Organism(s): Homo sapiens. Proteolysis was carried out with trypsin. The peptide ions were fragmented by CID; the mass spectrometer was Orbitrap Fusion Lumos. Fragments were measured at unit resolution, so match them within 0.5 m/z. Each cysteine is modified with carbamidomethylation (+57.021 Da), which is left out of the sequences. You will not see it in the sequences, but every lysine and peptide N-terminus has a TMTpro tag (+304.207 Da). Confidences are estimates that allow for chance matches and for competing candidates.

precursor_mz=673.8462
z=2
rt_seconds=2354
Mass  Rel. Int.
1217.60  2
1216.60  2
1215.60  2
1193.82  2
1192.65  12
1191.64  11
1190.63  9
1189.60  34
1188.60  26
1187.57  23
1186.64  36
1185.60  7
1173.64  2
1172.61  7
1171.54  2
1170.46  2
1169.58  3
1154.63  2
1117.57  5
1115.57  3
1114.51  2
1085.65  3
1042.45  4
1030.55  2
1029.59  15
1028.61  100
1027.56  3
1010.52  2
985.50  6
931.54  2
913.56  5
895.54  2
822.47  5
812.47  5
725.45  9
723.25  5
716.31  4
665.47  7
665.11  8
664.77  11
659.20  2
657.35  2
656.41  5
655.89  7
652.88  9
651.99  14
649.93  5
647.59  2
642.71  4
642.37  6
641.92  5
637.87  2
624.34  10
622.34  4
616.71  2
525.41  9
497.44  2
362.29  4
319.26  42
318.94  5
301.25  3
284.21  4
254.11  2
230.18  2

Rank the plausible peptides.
{"GYVTSTDGSR": "99%"}

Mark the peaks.
y3-H2O at 301.25, y3 at 319.26, b1 at 362.29, b2 at 525.41, y6 at 622.34, b3 at 624.34, prec-H2O++ at 664.77, y7 at 723.25, b4 at 725.45, b5 at 812.47, y8 at 822.47, b6-H2O at 895.54, b6 at 913.56, y9 at 985.50, b7-H2O at 1010.52, b7 at 1028.61, b7 13C at 1029.59, b8 at 1085.65, b9-H2O at 1154.63, b9 at 1172.61, b9 13C at 1173.64